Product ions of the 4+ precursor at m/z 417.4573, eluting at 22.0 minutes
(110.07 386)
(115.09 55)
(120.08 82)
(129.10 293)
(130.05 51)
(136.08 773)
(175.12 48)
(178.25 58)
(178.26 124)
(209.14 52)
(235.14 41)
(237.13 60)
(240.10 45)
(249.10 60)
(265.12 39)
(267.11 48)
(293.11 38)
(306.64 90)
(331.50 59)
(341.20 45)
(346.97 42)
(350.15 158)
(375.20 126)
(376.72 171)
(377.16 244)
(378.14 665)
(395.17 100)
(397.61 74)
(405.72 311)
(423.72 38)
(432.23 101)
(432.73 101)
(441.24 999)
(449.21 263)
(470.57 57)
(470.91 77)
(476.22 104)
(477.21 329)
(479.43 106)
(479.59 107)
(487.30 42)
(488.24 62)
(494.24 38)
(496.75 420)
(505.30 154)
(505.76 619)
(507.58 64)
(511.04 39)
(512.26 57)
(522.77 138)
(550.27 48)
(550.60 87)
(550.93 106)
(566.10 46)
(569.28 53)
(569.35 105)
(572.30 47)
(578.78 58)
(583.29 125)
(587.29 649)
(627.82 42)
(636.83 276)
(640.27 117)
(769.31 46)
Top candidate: QEHVYEAARAHARE (almost certain)
Theoretical neutral mass: 1665.7972 Da | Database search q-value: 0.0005 | From protein: V-set and immunoglobulin domain-containing protein 4 (VSIG4, Q9Y279) | Protein's organism: Homo sapiens | Observed mass: 1665.800 Da
What each peak is:
- y3, 375.20
- y4, 512.26
- y5, 583.29
- y7^2+, 405.72
- y8^2+, 441.24
- y9^2+, 505.76
- y10^2+, 587.29
- y11^2+, 636.83
- y12^3+, 470.57
- b3, 395.17
- b4, 494.24
- y1-H2O, 130.05
- y8-H2O^2+, 432.23
- y8-NH3^2+, 432.73
- y9-H2O^2+, 496.75
- y10-NH3^2+, 578.78
- y11-H2O^2+, 627.82
- b2-H2O, 240.10
- b3-H2O, 377.16
- b3-NH3, 378.14
- b4-H2O, 476.22
- b4-NH3, 477.21
- b5-NH3, 640.27
- b6-NH3, 769.31
- b10-H2O^2+, 569.28
- int(HV-CO), 209.14
- int(HV), 237.13
- int(EH-H2O), 249.10
- int(YE-CO), 265.12
- int(EH), 267.11
- int(YE), 293.11
- imm H, 110.07
- imm Y, 136.08
- y12^3+ isotope, 470.91

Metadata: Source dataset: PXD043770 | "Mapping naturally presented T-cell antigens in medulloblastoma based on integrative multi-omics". In terms of species, the sample is from Homo sapiens. Sample details: material: brain tumor tissue; clinical group: medulloblastoma; extract: HLA class II immunoprecipitation (Tü39 and L243). Note that the peptides were measured with no protease digestion. Instrument used: Orbitrap Fusion Lumos. Fragmentation used: HCD.